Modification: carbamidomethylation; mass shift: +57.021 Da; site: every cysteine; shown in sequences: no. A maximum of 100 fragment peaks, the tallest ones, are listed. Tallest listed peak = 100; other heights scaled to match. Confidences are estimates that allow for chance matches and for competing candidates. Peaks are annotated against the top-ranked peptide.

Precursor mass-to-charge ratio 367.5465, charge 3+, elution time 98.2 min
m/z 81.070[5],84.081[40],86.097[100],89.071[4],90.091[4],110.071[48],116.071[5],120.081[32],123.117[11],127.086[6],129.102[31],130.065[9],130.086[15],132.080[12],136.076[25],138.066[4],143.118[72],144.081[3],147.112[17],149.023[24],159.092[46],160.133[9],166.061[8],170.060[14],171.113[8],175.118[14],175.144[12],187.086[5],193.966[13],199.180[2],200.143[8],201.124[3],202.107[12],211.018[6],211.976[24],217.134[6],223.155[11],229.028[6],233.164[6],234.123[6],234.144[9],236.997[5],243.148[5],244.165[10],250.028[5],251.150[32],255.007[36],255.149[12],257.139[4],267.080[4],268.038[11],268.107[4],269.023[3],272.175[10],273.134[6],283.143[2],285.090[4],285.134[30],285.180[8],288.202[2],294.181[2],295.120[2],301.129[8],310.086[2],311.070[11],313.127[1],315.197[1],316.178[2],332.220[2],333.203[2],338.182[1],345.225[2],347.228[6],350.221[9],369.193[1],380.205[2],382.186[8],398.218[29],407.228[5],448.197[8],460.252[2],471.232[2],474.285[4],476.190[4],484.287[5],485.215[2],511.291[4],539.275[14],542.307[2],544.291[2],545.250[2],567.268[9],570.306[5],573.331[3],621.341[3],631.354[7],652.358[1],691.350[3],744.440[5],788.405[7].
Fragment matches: 147.11: y1 +K, 234.14: y2 +S, 347.23: y3 +I, 484.29: y4 +H, 631.35: y5 +F, 316.18: y5(2+), 744.44: y6 +L, 171.11: b2 +AV, 129.10: y1-H2O, 130.09: y1-NH3, 143.12: a2, 338.18: int HIS, 398.22: int LFH, 84.08: imm K-NH3, 86.10: imm L/I, 110.07: imm H, 120.08: imm F, 159.09: imm W
Rank 1: AVWLFHISK [firm, 99%]
Modifications: none
Matched intensity: 44%
Bonds covered: 7 of 8
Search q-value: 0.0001
Protein match: Elongation of very long chain fatty acids protein (A0A3Q0KFV6)
Protein's organism: Schistosoma mansoni
Precursor neutral mass: 1099.618 Da

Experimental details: Taxon: Schistosoma mansoni. Sample details: material: male head; time: adult, 45 days after mouse infection; sex: male. Cleaved with trypsin.